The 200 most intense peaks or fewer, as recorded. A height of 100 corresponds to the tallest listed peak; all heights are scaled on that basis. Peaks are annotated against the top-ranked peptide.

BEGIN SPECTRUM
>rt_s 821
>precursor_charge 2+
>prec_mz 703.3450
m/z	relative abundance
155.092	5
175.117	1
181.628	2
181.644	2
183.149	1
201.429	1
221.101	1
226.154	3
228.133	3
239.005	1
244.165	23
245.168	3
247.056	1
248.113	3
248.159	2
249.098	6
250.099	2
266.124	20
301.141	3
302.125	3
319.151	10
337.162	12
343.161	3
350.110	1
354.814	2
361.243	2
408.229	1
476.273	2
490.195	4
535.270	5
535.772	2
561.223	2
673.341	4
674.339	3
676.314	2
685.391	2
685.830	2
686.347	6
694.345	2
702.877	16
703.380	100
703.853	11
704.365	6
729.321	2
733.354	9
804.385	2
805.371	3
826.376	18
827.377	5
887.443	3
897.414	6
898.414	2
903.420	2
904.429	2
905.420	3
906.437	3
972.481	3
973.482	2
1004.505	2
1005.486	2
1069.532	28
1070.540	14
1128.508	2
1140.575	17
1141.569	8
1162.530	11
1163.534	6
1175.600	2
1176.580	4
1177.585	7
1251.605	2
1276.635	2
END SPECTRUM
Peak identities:
244.165 y2
733.354 y6
804.385 y7
972.481 y9
1069.532 y10
535.270 y10++
1140.575 y11
266.124 b2
337.162 b3
673.341 b7
1162.530 b11
226.154 y2-H2O
1251.605 y12-NH3
248.113 b2-H2O
249.098 b2-NH3
319.151 b3-H2O
694.345 parent-H2O++
490.195 internal PNYD
245.168 y2 M+1
250.099 b2-NH3 M+1
535.772 y10++ M+1
674.339 b7 M+1
973.482 y9 M+1
1070.540 y10 M+1
1141.569 y11 M+1
1163.534 b11 M+1
Hits: {"HQAPPAAPNYDPK": "99%"}
Share of listed intensity explained: 45%
Protein match: DnaJ-like chaperone JEM1 (JEM1, P40358)
Observed mass: 1404.675 Da
Residues whose order the peaks leave open: H1-Q2, P5-A6, P8-D11, P12-K13

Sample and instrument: The sample was sourced from Saccharomyces cerevisiae. Sample details: strain: BY4741; material: isolated vacuoles; genotype: vps35 deletion; time: stationary phase. Digestion: trypsin. Spectra were recorded on Orbitrap Eclipse using HCD fragmentation.